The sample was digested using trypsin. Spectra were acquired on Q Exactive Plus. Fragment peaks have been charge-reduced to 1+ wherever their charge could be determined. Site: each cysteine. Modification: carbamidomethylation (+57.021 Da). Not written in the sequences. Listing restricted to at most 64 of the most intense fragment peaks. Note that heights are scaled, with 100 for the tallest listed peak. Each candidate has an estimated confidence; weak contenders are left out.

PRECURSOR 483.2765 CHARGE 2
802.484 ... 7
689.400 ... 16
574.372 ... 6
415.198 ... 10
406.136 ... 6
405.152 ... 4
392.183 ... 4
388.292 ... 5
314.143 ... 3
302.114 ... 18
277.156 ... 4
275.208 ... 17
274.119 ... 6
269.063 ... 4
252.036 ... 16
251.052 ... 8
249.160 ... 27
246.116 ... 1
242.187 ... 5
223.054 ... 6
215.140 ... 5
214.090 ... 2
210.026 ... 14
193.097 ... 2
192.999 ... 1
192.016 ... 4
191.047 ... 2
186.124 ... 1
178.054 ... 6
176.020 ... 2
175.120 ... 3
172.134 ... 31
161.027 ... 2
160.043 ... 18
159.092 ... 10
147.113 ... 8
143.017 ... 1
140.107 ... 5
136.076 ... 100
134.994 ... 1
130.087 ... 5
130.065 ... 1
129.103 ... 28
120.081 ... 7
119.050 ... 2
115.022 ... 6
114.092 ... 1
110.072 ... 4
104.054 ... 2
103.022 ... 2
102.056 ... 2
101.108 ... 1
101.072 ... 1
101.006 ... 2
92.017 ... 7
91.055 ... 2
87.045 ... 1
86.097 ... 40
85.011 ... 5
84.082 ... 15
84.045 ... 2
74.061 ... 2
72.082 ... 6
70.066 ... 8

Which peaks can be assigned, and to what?
y1 = 147.11; y2 = 275.21; y3 = 388.29; y4 = 574.37; y5 = 689.40; y6 = 802.48; b2 = 277.16; b3 = 392.18; y1-18 = 129.10; y1-17 = 130.09; a2 = 249.16; int IK = 242.19; int DW-28 = 274.12; int DW = 302.11; int LDW = 415.20; imm K-17 = 84.08; imm L/I = 86.10; imm K = 101.11; imm Y = 136.08; imm W = 159.09

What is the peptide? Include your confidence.
1. YLDWIKK [0.99]

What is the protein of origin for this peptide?
Kallikrein-8 (KLK8, O60259), residues 248 to 254.

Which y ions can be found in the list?
y1, y2, y3, y4, y5 and y6.